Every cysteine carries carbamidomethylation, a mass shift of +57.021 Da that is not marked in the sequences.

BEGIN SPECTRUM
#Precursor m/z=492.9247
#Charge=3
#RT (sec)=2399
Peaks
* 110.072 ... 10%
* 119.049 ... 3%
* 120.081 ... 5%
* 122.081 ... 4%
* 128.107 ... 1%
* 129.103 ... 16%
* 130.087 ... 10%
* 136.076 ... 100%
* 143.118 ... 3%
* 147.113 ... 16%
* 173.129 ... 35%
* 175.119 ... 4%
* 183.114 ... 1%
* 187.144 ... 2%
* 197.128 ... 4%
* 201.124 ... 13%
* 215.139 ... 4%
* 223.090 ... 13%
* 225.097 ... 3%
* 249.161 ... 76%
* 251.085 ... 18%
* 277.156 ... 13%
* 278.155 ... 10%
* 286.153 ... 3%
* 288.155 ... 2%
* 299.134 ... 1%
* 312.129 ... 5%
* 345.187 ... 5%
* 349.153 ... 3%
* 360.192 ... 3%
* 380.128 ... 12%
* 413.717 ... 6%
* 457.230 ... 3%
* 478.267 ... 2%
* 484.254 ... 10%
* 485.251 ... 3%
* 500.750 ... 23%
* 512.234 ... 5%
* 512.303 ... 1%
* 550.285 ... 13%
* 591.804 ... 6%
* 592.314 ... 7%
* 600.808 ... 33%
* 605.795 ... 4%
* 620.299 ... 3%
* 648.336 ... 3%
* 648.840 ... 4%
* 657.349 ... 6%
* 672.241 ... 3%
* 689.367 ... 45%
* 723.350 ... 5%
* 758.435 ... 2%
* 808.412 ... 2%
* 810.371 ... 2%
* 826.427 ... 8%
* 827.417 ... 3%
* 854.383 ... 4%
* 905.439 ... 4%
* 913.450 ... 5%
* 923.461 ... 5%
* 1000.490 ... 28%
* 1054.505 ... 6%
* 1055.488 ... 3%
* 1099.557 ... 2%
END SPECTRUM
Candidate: YLTVSSHPNSLMK (confidence 0.99)
Modifications: none; Mass error: +5.4 ppm; Intensity explained: 78%; Bond coverage: 11 of 12; Taxon: Homo sapiens; Observed mass: 1475.752 Da
Identified fragments:
* 147.113 = y1
* 278.155 = y2
* 478.267 = y4
* 592.314 = y5
* 689.367 = y6
* 345.187 = y6++
* 826.427 = y7
* 413.717 = y7++
* 457.230 = y8++
* 1000.490 = y9
* 500.750 = y9++
* 1099.557 = y10
* 550.285 = y10++
* 600.808 = y11++
* 657.349 = y12++
* 277.156 = b2
* 129.103 = y1-H2O
* 130.087 = y1-NH3
* 808.412 = y7-H2O
* 648.840 = y12-NH3++
* 360.192 = b3-H2O
* 249.161 = a2
* 173.129 = internal TV-CO
* 183.114 = internal TV-H2O
* 187.144 = internal LT-CO
* 197.128 = internal LT-H2O
* 201.124 = internal TV
* 215.139 = internal LT
* 225.097 = internal SH
* 288.155 = internal TVS
* 299.134 = internal PNS
* 312.129 = internal SSH
* 110.072 = immonium H
* 136.076 = immonium Y

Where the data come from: The origin of the sample is Homo sapiens. Fragmentation mode: HCD.